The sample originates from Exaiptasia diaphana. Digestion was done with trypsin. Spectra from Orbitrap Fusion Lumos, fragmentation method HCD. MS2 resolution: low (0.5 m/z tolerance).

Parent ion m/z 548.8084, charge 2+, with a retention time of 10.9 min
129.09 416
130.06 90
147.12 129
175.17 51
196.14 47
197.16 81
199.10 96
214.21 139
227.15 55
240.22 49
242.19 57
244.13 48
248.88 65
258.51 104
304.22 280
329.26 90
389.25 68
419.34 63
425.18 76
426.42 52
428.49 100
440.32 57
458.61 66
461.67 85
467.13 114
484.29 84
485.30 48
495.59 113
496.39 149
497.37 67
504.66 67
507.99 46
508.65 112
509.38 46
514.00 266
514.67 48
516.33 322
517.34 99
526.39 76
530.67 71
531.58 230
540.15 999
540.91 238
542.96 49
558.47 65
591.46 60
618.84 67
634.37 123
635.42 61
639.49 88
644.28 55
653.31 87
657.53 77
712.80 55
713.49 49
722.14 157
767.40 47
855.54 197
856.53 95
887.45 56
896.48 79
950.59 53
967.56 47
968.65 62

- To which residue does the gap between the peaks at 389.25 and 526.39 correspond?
  The interval measures 137.14 and matches histidine (H), residue mass 137.06.

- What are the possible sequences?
  QLTDLHNKK
Confidence: very high

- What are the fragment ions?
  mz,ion
540.15,precursor-H2O++
129.09,y1-H2O
855.54,y7
214.21,a2
147.12,y1
428.49,y7++
856.53,y7 isotope
639.49,y5
526.39,y4
389.25,y3
968.65,y8
440.32,b4-H2O
242.19,b2
509.38,y4-NH3

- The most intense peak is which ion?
  That's precursor-H2O++ at m/z 540.15, in other words the whole peptide after loss of water.

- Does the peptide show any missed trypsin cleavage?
  No cut occurred after K8, so the count is 1.